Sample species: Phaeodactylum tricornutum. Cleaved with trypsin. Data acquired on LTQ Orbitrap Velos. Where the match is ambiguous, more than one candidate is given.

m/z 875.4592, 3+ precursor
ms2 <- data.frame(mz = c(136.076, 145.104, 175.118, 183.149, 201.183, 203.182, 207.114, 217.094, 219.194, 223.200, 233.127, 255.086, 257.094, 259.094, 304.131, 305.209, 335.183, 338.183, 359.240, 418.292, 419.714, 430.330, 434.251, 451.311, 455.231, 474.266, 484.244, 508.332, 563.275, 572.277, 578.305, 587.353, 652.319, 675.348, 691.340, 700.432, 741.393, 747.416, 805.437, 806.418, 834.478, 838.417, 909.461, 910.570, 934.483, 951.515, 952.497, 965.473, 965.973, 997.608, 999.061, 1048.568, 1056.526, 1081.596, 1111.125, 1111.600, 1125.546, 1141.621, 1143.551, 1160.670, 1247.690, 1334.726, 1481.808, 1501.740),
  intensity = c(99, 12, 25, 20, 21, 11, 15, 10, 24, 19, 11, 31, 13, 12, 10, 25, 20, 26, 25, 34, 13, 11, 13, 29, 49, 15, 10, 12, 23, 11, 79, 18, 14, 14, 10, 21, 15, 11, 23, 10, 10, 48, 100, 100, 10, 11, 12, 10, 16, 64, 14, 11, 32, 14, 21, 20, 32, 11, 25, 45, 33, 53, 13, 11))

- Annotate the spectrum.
  imm(Y) = 136.076; y1 = 175.118; whole tag = 305.209; y3 = 359.240; y4 = 474.266; b3 = 578.305; y5 = 587.353; b4 = 675.348; y6 = 700.432; y13^2 = 741.393; b5 = 838.417; b6 = 909.461; y8 = 910.570; y9 = 997.608; b7 = 1056.526; b8-18 = 1125.546; b8 = 1143.551; y10 = 1160.670; y11 = 1247.690; y12 = 1334.726; y13 = 1481.808

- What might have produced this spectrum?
  (+304.21)-SGEPYAFSFSSYSPLLLDAIR
Confidence: confident, 99%

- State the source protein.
  PNPLA domain-containing protein (PHATRDRAFT_49142, B7G9M2), residues 160 to 180.

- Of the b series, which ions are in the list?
  b3, b4, b5, b6, b7 and b8.

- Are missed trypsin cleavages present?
  No, none.